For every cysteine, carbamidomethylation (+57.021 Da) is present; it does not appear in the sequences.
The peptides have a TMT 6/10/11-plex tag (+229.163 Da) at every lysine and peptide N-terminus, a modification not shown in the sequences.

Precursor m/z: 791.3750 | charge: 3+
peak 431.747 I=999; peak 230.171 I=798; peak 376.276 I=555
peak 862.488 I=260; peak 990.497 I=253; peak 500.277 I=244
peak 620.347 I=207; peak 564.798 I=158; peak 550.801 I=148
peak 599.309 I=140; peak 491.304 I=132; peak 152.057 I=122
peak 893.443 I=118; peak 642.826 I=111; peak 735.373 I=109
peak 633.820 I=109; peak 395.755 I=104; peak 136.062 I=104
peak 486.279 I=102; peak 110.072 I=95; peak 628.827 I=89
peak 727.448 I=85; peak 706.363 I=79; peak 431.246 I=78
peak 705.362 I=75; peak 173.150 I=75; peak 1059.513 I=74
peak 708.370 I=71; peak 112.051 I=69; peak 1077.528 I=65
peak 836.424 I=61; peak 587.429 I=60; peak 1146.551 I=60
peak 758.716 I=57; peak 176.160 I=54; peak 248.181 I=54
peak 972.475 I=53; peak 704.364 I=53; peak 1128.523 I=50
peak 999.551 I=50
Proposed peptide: KCDHES[+79.9663]SPGTDEDK (80%); else KCDHESS[+79.9663]PGTDEDK (20%)
Taxon: Mus musculus
Labelled peaks for the leading candidate:
* 431.747 = b3^2+
* 230.171 = tag ion
* 376.276 = y1
* 862.488 = b3
* 990.497 = y7
* 500.277 = b4^2+
* 620.347 = y3
* 564.798 = b5^2+
* 599.309 = b6-H3PO4^2+
* 491.304 = y2
* 893.443 = y6
* 642.826 = b7-H3PO4^2+
* 735.373 = y4
* 110.072 = imm H
* 1059.513 = y8-H2O
* 1077.528 = y8
* 836.424 = y5
* 587.429 = b1
* 1146.551 = y9-H3PO4
* 758.716 = precursor-H3PO4^3+
* 999.551 = b4

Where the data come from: Derived from Mus musculus. Recorded for this sample: strain: C57BL/6J; material: pancreatic islets.